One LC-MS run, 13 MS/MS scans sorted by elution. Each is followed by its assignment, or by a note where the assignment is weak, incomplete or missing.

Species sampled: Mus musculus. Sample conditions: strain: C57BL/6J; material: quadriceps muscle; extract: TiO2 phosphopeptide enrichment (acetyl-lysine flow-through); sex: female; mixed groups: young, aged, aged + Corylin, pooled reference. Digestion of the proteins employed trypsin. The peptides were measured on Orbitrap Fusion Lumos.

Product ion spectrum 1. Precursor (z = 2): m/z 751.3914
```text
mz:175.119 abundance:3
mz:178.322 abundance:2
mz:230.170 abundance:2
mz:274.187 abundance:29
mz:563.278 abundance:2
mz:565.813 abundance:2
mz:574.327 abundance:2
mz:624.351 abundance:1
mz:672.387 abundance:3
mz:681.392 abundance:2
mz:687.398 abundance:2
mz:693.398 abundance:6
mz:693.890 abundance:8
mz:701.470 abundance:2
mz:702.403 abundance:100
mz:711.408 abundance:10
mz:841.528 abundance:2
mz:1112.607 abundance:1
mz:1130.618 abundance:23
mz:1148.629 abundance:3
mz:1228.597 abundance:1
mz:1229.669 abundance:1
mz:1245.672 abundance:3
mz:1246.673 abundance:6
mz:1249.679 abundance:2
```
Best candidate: [+229.1629]-NK[+229.1629]AS[+79.9663]SSDVR
Certainty: probable
Fragment ions:
y1: 175.12
y2: 274.19
y5: 563.28
b2: 701.47
b7: 1228.60
b4-H3PO4: 841.53
b7-H3PO4: 1130.62
b7-H3PO4 2+: 565.81
prec-H3PO4 2+: 702.40
whole tag: 230.17

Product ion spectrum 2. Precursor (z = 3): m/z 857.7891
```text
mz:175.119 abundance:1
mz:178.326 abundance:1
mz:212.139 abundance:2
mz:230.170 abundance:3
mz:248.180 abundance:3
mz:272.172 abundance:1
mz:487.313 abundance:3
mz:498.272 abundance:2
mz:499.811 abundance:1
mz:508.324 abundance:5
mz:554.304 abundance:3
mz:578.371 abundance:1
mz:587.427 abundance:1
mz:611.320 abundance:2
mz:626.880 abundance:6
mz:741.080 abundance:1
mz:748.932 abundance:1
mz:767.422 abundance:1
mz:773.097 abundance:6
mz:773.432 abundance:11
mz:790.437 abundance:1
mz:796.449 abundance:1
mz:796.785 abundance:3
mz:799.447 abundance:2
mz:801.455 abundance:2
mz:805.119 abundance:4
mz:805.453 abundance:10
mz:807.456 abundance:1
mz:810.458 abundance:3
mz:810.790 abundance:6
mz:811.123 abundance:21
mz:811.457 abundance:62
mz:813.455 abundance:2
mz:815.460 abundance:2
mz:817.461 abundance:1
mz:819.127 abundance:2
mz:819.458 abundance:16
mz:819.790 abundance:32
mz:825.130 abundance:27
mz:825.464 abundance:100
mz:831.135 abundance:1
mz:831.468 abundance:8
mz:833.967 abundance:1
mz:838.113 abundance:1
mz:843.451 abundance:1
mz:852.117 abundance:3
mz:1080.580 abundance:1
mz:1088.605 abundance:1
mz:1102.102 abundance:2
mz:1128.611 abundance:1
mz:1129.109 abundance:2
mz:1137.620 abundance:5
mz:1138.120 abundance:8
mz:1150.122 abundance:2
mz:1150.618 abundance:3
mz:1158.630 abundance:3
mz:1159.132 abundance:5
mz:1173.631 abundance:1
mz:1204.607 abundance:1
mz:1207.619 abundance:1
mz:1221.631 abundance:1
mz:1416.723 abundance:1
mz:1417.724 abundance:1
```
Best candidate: [+229.1629]-K[+229.1629]GSGARPAS[+79.9663]PESTPRPGQPR
Certainty: probable
Fragment ions:
y1: 175.12
y2: 272.17
y5: 554.30
y7: 807.46
y9 2+: 498.27
y11: 1221.63
y11 2+: 611.32
b1: 587.43
b6 2+: 508.32
y7-NH3: 790.44
y11-NH3: 1204.61
y16-H3PO4 2+: 843.45
b6-NH3 2+: 499.81
b9-H3PO4 2+: 626.88
b13-H3PO4 2+: 833.97
prec-H3PO4 3+: 825.13
prec-NH3 3+: 852.12
whole tag: 230.17

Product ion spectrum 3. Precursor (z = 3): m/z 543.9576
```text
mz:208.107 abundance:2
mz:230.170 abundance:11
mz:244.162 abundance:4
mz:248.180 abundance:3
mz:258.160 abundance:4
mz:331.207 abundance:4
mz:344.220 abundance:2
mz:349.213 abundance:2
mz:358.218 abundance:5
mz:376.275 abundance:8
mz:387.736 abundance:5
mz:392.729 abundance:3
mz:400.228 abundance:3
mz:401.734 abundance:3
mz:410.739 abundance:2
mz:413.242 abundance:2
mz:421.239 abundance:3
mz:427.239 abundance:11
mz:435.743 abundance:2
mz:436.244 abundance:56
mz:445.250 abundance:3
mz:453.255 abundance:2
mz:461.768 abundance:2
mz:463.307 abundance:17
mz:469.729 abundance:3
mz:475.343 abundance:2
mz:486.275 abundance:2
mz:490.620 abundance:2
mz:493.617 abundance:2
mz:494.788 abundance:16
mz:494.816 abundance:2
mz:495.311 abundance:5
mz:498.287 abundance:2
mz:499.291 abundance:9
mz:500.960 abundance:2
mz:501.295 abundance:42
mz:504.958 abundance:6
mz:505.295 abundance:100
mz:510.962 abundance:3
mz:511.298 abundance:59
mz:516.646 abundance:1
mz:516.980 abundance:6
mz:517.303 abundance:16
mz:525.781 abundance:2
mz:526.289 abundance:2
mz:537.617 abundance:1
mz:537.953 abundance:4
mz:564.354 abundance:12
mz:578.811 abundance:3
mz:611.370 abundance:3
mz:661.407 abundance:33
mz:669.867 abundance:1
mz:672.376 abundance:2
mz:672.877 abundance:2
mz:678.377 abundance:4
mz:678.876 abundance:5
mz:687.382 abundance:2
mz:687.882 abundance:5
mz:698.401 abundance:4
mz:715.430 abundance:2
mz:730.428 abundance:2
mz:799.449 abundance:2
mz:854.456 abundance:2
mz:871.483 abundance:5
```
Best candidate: [+229.1629]-REISSS[+79.9663]PTSK[+229.1629]
Certainty: likely
Other candidates: [+229.1629]-REISS[+79.9663]SPTSK[+229.1629] - unlikely
Positional isomers that this scan does not fully resolve.
Fragment ions under the best match:
y1: 376.28
y2: 463.31
y3: 564.35
y4: 661.41
y4 2+: 331.21
b2 2+: 258.16
b4: 715.43
b4 2+: 358.22
b5 2+: 401.73
y5-H3PO4: 730.43
b2-NH3: 498.29
b3-NH3: 611.37
b4-NH3: 698.40
b4-H2O 2+: 349.21
b5-H2O 2+: 392.73
b6-H3PO4: 871.48
b6-H3PO4 2+: 436.24
b9-H3PO4 2+: 578.81
prec-H3PO4 3+: 511.30
prec-H2O 3+: 537.95
whole tag: 230.17

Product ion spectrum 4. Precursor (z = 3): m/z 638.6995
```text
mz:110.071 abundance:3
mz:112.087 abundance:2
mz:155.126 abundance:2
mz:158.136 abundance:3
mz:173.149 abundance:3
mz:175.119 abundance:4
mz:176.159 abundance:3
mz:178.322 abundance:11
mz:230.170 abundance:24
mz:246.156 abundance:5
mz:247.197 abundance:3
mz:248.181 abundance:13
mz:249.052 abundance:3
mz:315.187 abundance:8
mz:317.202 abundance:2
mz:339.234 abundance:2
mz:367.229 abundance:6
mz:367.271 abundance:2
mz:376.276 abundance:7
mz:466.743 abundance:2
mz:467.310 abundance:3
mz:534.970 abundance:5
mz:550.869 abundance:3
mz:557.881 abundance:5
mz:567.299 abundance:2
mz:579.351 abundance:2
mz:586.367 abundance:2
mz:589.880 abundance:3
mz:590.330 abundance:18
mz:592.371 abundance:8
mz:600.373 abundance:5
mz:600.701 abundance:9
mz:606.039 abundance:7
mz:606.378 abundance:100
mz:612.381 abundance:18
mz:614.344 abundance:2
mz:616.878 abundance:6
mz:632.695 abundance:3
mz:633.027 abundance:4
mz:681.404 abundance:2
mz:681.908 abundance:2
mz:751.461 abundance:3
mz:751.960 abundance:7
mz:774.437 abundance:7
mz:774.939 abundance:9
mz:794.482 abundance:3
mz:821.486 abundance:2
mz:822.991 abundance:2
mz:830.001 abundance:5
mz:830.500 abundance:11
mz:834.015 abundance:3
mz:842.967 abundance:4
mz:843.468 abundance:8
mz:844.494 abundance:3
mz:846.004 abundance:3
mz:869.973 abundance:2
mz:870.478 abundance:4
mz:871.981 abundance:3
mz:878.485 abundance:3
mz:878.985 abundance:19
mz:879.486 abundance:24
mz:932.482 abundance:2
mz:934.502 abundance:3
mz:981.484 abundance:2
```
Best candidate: [+229.1629]-HGEEGIEAEK[+229.1629]K[+229.1629]
Certainty: probable
Fragment ions:
y1: 376.28
y2 2+: 367.27
y4 2+: 467.31
y7 2+: 616.88
y8 2+: 681.40
y10 2+: 774.44
b1: 367.23
b7: 981.48
a1: 339.23
prec-H2O 3+: 632.70
prec-NH3 3+: 633.03
H immonium: 110.07
whole tag: 230.17
y8 2+ 13C: 681.91
y10 2+ 13C: 774.94

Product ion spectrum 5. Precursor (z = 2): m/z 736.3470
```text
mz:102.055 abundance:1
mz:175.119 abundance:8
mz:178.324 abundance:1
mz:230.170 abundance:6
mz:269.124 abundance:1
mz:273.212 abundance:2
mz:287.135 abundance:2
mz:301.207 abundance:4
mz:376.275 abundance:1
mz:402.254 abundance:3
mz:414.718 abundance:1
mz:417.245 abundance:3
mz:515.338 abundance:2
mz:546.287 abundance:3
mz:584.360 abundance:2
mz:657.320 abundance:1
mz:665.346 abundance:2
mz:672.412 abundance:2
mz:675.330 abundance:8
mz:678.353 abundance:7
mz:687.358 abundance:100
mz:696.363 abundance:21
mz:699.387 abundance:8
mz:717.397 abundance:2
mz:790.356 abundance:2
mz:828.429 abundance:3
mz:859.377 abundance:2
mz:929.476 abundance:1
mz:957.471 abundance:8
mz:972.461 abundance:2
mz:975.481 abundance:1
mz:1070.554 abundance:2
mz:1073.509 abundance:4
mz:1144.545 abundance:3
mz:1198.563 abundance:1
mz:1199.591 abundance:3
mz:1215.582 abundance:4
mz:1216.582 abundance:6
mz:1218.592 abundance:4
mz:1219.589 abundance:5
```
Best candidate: [+229.1629]-ATIS[+79.9663]DEEIER
Certainty: confident
Fragment ions:
y1: 175.12
y3: 417.25
y4: 546.29
y5: 675.33
y6: 790.36
b1: 301.21
b2: 402.25
b3: 515.34
y2-NH3: 287.14
y5-H2O: 657.32
y7-H3PO4: 859.38
y8-H3PO4: 972.46
y9-H3PO4: 1073.51
b4-H3PO4: 584.36
b5-H3PO4: 699.39
b6-H3PO4: 828.43
b7-H3PO4: 957.47
b8-H3PO4: 1070.55
b9-H3PO4: 1199.59
a1: 273.21
prec-H3PO4 2+: 687.36
E immonium: 102.06
whole tag: 230.17

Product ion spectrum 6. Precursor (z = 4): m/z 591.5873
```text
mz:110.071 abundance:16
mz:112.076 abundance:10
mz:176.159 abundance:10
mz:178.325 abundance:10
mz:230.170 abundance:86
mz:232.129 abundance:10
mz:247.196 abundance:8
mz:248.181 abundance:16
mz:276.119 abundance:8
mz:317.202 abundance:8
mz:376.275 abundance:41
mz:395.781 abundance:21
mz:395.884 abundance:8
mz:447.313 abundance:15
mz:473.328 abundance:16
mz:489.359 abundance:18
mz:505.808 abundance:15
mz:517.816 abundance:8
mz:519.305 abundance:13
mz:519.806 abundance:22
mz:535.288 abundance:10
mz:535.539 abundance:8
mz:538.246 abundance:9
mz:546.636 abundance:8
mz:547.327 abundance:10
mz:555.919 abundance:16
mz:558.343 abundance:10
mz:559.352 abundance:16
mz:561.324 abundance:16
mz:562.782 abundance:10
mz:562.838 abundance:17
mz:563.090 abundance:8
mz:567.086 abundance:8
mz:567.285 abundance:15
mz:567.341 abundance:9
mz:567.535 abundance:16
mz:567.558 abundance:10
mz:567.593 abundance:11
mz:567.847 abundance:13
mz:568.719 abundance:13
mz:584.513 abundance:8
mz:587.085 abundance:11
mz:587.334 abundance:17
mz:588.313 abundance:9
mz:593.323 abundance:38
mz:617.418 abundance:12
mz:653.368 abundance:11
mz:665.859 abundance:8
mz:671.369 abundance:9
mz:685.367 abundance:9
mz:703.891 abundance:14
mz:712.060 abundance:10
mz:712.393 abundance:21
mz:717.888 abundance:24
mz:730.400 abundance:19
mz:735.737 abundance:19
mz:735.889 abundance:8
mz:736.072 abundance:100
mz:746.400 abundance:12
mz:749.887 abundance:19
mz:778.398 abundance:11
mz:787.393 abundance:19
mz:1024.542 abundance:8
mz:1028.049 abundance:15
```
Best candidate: [+229.1629]-SYK[+229.1629]AEYEEDK[+229.1629]GK[+229.1629]
Certainty: probable
Fragment ions:
y1: 376.28
y3 2+: 395.78
y5 2+: 517.82
b1: 317.20
b5 2+: 519.31
b9 2+: 787.39
prec-H2O 4+: 587.09
prec-NH3 4+: 587.33
whole tag: 230.17

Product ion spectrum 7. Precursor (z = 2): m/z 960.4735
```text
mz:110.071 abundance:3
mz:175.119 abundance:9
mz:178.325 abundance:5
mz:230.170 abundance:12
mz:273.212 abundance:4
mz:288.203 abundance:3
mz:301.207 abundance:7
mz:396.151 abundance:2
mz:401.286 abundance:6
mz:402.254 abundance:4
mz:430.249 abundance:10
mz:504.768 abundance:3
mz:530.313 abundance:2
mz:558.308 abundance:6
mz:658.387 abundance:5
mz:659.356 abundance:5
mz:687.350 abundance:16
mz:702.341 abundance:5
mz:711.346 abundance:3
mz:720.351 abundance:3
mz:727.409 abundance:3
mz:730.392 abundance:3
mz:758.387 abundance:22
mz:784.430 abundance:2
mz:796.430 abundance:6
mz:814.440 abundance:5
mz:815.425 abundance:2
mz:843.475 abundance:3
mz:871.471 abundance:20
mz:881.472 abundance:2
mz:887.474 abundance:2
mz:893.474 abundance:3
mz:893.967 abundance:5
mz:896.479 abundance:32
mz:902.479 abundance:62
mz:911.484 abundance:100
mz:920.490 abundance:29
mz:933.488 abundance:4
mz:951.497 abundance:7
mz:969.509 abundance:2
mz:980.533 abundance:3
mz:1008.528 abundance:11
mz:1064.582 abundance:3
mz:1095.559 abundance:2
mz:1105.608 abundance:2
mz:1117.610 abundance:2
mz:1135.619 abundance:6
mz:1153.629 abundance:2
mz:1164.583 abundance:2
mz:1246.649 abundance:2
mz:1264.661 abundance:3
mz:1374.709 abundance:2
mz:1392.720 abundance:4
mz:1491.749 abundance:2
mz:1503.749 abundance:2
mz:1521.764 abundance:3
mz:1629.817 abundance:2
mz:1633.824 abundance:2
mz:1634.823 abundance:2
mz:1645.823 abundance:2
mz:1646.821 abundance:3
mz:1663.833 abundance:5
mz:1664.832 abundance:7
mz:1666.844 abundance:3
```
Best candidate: [+229.1629]-AEQEAIHSS[+79.9663]QEIIR
Certainty: confident
Fragment ions:
y1: 175.12
y2: 288.20
y3: 401.29
y5: 658.39
b1: 301.21
b2: 430.25
b3: 558.31
b4: 687.35
b5: 758.39
b6: 871.47
b7: 1008.53
b7 2+: 504.77
b8: 1095.56
y6-H3PO4: 727.41
y7-H3PO4: 814.44
y8-H3PO4: 951.50
y9-H3PO4: 1064.58
y10-H3PO4: 1135.62
y11-H3PO4: 1264.66
y12-H3PO4: 1392.72
y13-H3PO4: 1521.76
b9-H3PO4: 1164.58
b11-H3PO4 2+: 711.35
a1: 273.21
a2: 402.25
a3: 530.31
a4: 659.36
a5: 730.39
a6: 843.48
a7: 980.53
prec-H3PO4 2+: 911.48
H immonium: 110.07
whole tag: 230.17

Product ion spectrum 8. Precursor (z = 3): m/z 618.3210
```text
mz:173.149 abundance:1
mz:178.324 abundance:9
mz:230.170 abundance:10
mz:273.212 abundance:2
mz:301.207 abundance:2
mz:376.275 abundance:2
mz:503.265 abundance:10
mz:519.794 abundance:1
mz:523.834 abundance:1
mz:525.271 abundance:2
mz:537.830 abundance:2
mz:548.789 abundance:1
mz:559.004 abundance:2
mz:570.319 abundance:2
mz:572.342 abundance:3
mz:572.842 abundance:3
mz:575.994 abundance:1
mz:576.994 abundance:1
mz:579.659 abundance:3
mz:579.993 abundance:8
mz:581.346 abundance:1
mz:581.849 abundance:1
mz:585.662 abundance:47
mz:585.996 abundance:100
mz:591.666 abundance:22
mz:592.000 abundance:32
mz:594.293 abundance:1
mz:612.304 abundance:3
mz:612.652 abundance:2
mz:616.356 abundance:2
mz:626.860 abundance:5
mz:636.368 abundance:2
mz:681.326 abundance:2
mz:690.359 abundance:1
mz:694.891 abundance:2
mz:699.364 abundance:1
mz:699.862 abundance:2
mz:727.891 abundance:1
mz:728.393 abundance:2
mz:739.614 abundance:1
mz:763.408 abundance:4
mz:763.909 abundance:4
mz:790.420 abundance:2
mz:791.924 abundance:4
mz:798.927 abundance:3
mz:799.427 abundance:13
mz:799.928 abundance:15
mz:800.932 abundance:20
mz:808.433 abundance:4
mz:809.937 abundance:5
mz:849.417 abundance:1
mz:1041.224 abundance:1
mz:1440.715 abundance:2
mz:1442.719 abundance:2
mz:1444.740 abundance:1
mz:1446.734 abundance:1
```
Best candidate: [+229.1629]-ASDITK[+229.1629]S[+79.9663]SC[+45.9877]K[+229.1629]
Certainty: probable
Other candidates: [+229.1629]-ASDITK[+229.1629]SS[+79.9663]C[+45.9877]K[+229.1629] - unlikely
Positional isomers that this scan does not fully resolve.
Fragment ions under the best match:
y1: 376.28
y2: 525.27
y3: 612.30
b1: 301.21
b3: 503.27
b6 2+: 537.83
y3-H2O: 594.29
y4-H3PO4: 681.33
y5-H3PO4 2+: 519.79
y6-H3PO4 2+: 570.32
y7-H3PO4 2+: 626.86
y9-H3PO4 2+: 727.89
b7-H3PO4 2+: 572.34
b9-H3PO4 2+: 690.36
a1: 273.21
prec-H3PO4 3+: 585.66
whole tag: 230.17
b7-H3PO4 2+ 13C: 572.84
y9-H3PO4 2+ 13C: 728.39

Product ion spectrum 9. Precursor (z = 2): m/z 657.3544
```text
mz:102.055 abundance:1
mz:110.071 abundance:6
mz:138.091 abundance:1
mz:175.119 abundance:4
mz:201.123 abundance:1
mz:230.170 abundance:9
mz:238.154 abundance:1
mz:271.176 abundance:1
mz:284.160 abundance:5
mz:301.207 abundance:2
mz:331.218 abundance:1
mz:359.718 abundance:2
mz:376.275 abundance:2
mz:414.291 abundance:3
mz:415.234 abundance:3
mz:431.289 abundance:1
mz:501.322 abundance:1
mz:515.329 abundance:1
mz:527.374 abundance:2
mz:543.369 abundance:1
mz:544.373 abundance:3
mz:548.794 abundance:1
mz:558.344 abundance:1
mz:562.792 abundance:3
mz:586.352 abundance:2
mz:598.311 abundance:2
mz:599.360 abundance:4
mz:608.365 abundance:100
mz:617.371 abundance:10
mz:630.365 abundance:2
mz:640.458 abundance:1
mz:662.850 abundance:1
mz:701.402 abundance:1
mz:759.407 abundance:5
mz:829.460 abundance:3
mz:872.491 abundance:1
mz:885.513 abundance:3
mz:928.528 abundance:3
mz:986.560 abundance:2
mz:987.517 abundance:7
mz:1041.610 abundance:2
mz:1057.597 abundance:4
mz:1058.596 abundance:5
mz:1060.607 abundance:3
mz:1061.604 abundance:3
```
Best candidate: [+229.1629]-TSTLS[+79.9663]QVLR
Certainty: possible
Other candidates: [+229.1629]-TS[+79.9663]TLSQVLR - unlikely; [+229.1629]-TST[+79.9663]LSQVLR - unlikely
Positional isomers that this scan does not fully resolve.
Fragment ions under the best match:
y1: 175.12
y4: 515.33
b1: 331.22
y2-NH3: 271.18
y8-H3PO4: 885.51
b5-H3PO4: 701.40
b6-H3PO4: 829.46
b7-H3PO4: 928.53
b8-H3PO4: 1041.61
prec-H3PO4 2+: 608.37
whole tag: 230.17

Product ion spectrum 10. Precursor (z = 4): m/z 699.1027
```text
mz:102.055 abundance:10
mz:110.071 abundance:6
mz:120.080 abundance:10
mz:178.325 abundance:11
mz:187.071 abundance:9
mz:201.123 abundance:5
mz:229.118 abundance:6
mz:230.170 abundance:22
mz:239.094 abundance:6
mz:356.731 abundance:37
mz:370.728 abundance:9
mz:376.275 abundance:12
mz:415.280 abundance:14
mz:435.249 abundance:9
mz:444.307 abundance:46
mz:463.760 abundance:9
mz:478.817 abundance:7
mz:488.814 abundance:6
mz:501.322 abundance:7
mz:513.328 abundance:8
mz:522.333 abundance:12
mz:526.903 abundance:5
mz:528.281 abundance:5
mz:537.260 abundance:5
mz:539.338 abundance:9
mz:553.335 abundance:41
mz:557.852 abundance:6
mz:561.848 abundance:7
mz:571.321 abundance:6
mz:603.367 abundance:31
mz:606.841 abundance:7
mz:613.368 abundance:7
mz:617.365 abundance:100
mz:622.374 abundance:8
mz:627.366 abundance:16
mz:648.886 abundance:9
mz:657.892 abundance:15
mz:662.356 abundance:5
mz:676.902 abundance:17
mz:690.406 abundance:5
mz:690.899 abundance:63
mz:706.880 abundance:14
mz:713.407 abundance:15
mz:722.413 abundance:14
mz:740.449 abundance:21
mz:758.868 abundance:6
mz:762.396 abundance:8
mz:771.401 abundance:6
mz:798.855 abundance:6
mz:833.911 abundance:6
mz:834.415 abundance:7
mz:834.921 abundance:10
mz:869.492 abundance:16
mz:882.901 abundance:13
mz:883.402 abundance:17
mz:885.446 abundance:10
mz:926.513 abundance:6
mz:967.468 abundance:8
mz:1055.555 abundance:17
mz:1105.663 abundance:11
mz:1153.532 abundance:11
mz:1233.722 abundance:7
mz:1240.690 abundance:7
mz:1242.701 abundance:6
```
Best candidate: [+229.1629]-ASLGS[+79.9663]LEGEVEAEASS[+79.9663]PK[+229.1629]GK[+229.1629]
Certainty: probable
Fragment ions:
y1: 376.28
y4 2+: 444.31
y6 2+: 571.32
y7 2+: 606.84
y9 2+: 706.88
y10 2+: 771.40
b3: 501.32
b7: 967.47
b9: 1153.53
y5-H3PO4 2+: 478.82
y6-H3PO4 2+: 522.33
y7-H3PO4 2+: 557.85
y8-H3PO4 2+: 622.37
y8-H2O 2+: 662.36
y9-H3PO4 2+: 657.89
y10-H3PO4 2+: 722.41
y10-H2O 2+: 762.40
b5-H3PO4: 627.37
b6-H3PO4: 740.45
b7-H3PO4: 869.49
b8-H3PO4: 926.51
b9-H3PO4: 1055.56
E immonium: 102.06
whole tag: 230.17

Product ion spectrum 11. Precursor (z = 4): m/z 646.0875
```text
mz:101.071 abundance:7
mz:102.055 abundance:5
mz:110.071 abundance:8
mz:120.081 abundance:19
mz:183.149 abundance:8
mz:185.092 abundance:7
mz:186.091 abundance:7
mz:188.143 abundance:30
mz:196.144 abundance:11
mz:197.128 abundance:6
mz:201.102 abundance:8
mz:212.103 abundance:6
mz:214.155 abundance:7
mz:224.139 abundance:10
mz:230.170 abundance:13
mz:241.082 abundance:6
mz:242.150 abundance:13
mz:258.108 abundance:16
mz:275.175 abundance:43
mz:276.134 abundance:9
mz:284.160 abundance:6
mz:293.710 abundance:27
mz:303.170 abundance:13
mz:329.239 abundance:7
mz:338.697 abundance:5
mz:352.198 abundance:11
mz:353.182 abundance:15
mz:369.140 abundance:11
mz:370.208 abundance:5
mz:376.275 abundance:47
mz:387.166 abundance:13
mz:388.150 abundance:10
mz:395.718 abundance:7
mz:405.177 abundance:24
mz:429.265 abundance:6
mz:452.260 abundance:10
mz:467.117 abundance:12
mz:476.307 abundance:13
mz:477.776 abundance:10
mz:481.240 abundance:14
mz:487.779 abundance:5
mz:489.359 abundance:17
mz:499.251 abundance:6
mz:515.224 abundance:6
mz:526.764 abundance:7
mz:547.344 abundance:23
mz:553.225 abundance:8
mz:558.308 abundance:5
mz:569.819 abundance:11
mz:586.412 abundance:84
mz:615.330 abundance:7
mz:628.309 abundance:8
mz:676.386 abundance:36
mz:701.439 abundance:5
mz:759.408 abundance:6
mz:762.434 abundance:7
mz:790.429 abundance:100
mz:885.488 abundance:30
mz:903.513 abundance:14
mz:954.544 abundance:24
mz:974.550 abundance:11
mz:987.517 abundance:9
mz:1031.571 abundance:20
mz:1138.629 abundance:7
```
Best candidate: [+229.1629]-VFAENLAGLSNPSPS[+79.9663]SDPIK[+229.1629]
Certainty: possible
Other candidates: [+229.1629]-VFAENLAGLSNPSPSS[+79.9663]DPIK[+229.1629] - possible
Positional isomers that this scan does not fully resolve.
Fragment ions under the best match:
y1: 376.28
y2: 489.36
y3: 586.41
y3 2+: 293.71
y4: 701.44
y7 2+: 526.76
b1: 329.24
b2: 476.31
b3: 547.34
b4: 676.39
b5: 790.43
b6: 903.51
b7: 974.55
b8: 1031.57
y7-H3PO4: 954.54
y7-H3PO4 2+: 477.78
y9-H3PO4: 1138.63
y9-H3PO4 2+: 569.82
a5: 762.43
int(PS): 185.09
int(NP): 212.10
int(LAG): 242.15
int(PS[+79.9663]SD): 467.12
E immonium: 102.06
F immonium: 120.08
whole tag: 230.17

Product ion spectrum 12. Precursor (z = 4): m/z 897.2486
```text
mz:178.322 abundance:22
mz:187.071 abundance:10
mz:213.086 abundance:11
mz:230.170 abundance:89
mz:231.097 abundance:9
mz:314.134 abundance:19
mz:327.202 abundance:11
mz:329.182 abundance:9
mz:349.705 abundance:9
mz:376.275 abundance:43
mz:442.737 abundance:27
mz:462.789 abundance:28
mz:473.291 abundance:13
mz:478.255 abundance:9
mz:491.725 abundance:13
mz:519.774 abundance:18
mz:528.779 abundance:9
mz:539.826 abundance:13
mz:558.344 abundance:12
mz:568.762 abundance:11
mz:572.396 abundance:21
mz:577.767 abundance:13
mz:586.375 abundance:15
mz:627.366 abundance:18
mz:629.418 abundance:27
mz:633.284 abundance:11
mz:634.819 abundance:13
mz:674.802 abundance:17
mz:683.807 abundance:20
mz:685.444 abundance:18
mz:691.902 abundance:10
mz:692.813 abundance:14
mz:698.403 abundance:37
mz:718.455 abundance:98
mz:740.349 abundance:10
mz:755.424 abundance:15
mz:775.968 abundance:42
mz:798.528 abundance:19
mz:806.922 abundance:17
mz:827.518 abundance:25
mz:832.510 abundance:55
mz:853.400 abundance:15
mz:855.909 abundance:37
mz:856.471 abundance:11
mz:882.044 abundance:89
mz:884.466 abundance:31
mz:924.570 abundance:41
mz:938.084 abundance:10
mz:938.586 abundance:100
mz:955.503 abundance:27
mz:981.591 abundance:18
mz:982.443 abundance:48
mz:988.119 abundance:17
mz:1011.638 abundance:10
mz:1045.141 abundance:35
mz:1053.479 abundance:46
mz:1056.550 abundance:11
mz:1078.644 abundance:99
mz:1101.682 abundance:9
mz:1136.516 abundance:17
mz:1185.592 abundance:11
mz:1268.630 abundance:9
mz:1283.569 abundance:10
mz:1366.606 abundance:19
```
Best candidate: [+229.1629]-LTNS[+79.9663]AGEATETLNVIVLDK[+229.1629]PGPPTGPVK[+229.1629]
Certainty: probable
Fragment ions:
y1: 376.28
y3: 572.40
y4: 629.42
y6: 827.52
y7: 924.57
y7 2+: 462.79
y8: 981.59
y9: 1078.64
y9 2+: 539.83
y10 2+: 718.46
y11 2+: 775.97
y12 2+: 832.51
y13 2+: 882.04
y14 2+: 938.59
y15 2+: 988.12
y16 2+: 1045.14
y17 2+: 1101.68
b3: 558.34
b6: 853.40
b7: 982.44
b8: 1053.48
b10: 1283.57
b4-H3PO4: 627.37
b5-H3PO4: 698.40
b6-H3PO4: 755.42
b7-H3PO4: 884.47
b8-H3PO4: 955.50
b9-H3PO4: 1056.55
b9-H2O: 1136.52
b10-H3PO4: 1185.59
b11-H2O: 1366.61
int(GE): 187.07
int(TE-H2O): 213.09
int(TE): 231.10
int(LNV): 327.20
int(TLN): 329.18
int(DK[+229.1629]): 473.29
int(LDK[+229.1629]): 586.38
int(VLDK[+229.1629]): 685.44
whole tag: 230.17

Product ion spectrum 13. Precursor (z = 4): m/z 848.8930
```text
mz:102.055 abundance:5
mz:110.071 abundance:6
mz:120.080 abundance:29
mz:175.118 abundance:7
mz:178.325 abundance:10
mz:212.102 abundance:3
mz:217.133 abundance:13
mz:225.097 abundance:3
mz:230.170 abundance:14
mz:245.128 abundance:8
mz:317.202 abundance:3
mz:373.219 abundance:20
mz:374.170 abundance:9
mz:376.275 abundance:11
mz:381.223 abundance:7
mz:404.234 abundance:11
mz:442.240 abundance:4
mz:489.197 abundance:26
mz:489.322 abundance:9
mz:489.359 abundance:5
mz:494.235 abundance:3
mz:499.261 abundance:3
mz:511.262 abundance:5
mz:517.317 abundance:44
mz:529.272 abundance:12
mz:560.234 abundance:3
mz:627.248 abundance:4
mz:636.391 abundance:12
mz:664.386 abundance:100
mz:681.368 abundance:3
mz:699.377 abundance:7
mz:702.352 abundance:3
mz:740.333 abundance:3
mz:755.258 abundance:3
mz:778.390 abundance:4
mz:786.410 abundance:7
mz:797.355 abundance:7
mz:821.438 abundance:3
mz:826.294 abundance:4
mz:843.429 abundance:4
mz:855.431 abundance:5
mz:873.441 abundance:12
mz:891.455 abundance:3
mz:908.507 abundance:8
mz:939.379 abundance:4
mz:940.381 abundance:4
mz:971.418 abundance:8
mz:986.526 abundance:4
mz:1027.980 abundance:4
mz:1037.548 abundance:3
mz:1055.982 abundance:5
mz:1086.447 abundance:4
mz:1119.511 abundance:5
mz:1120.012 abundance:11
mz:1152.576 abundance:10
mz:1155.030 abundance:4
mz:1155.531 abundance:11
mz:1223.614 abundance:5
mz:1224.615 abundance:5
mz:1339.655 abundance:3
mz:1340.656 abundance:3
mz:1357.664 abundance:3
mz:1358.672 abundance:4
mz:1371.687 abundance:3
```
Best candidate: [+229.1629]-SSLFPFEDAFLDDSHGDQALSSGLSS[+79.9663]PTR
Certainty: confident
Fragment ions:
y1: 175.12
y3: 373.22
y5: 627.25
y6: 740.33
y7: 797.36
y9: 971.42
y11: 1155.53
b1: 317.20
b2: 404.23
b3: 517.32
b4: 664.39
b6: 908.51
b7: 1037.55
b8: 1152.58
b9: 1223.61
b18 2+: 1119.51
b19 2+: 1155.03
y4-H3PO4: 442.24
y5-H3PO4: 529.27
y7-H3PO4: 699.38
y8-H3PO4: 786.41
y9-H3PO4: 873.44
y10-H3PO4: 986.53
y14-H3PO4: 1357.66
a3: 489.32
a4: 636.39
int(FP-CO): 217.13
int(SH): 225.10
int(FP): 245.13
int(PFE): 374.17
int(PFED): 489.20
int(PFEDA): 560.23
E immonium: 102.06
H immonium: 110.07
F immonium: 120.08
whole tag: 230.17
b18 2+ 13C: 1120.01
b9 13C: 1224.62
y14-H3PO4 13C: 1358.67